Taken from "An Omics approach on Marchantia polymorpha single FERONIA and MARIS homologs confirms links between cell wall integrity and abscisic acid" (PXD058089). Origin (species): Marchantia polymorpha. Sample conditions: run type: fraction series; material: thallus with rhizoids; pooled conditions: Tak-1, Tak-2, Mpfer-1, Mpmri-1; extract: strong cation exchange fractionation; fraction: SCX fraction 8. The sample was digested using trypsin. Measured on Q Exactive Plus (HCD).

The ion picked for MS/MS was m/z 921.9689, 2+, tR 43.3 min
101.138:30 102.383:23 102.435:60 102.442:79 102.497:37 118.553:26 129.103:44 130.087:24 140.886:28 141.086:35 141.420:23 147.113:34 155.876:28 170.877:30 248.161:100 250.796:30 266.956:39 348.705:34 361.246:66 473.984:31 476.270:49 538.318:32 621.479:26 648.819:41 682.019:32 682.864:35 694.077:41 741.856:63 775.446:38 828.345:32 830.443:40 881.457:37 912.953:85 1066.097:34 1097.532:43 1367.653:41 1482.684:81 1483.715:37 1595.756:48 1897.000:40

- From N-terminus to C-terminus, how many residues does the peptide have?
  Residue count: 17.

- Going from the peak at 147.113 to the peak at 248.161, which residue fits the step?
  The gap amounts to 101.048; the matching residue is threonine (T) at residue mass 101.048.

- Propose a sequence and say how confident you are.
  1. RGPNISQQSEQAADLTK, 0.99

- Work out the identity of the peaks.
  y1-H2O (129.10), y1-NH3 (130.09), y1 (147.11), y2 (248.16), y3 (361.25), y4 (476.27), b5 (538.32), b12²⁺ (648.82), b14²⁺ (741.86), b8 (881.46), precursor-H2O²⁺ (912.95), b10 (1097.53), b13 (1367.65), b14 (1482.68), b15 (1595.76)

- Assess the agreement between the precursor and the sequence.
  Taking 921.9689 as the calculated m/z, the error equals +0.1 ppm.